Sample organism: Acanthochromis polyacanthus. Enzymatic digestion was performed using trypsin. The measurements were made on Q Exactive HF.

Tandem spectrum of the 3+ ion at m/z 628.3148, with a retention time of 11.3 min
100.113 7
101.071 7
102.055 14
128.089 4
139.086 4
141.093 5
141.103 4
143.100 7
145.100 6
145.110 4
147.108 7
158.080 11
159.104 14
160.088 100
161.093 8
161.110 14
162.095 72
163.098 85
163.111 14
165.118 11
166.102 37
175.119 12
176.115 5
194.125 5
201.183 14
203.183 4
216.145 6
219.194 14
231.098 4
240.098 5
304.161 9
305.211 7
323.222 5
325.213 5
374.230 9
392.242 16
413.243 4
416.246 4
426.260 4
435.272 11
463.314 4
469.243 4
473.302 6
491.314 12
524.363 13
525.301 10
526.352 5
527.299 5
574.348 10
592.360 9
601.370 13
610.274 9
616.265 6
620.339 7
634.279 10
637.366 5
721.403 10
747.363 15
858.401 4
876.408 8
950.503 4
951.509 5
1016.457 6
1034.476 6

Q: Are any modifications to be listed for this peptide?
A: Yes, the peptide is modified: an iTRAQ 8-plex tag on the N-terminus.

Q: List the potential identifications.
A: (itraq8)-SVTEQGTELSNEER
Match probability: 0.99

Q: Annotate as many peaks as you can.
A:
mz,ion
101.071,imm Q
102.055,imm E
175.119,y(1)+
304.161,y(2)+
305.211,tag ion
392.242,b(1)+
463.314,a(2)+
473.302,b(2)-H2O+
491.314,b(2)+
574.348,b(3)-H2O+
592.360,b(3)+
616.265,y(5)-H2O+
634.279,y(5)+
721.403,b(4)+
747.363,y(6)+
858.401,y(7)-H2O+
876.408,y(7)+
1016.457,y(9)-H2O+
1034.476,y(9)+

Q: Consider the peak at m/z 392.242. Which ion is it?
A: The ion b(1)+ accounts for m/z 392.242: the first residue (S), charge 1+.